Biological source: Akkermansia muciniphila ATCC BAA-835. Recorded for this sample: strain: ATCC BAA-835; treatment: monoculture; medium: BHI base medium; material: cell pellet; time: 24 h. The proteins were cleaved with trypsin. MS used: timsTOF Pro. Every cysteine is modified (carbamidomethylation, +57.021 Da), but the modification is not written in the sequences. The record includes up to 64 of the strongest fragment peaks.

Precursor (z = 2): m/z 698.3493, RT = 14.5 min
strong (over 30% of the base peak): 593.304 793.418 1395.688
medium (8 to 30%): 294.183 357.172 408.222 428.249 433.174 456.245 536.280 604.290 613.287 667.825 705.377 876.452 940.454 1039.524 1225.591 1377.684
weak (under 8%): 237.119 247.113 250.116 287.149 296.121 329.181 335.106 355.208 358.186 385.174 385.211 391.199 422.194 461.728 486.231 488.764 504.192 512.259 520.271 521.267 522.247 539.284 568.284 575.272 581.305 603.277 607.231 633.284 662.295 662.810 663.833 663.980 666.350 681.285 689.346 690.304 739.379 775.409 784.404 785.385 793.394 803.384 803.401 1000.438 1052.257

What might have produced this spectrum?
AVGEVM(ox)SIGQNFK, confident, 99%

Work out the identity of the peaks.
294.183,y2+
408.222,y3+
536.280,y4+
593.304,y5+
793.418,y7+
940.454,y8+
1039.524,y9+
520.271,y9++
1225.591,y11+
613.287,y11++
357.172,b4+
456.245,b5+
603.277,b6+
690.304,b7+
803.401,b8+
391.199,y3-NH3+
775.409,y7-H2O+
876.452,y8-CH4SO+
461.728,y8-H2O++
604.290,y11-H2O++
539.284,b6-CH4SO+
785.385,b8-H2O+
329.181,a4+
428.249,a5+
666.350,precursor-CH4SO++
689.346,precursor-H2O++
1395.688,precursor+
247.113,int(VM(ox))
433.174,int(GEVM(ox))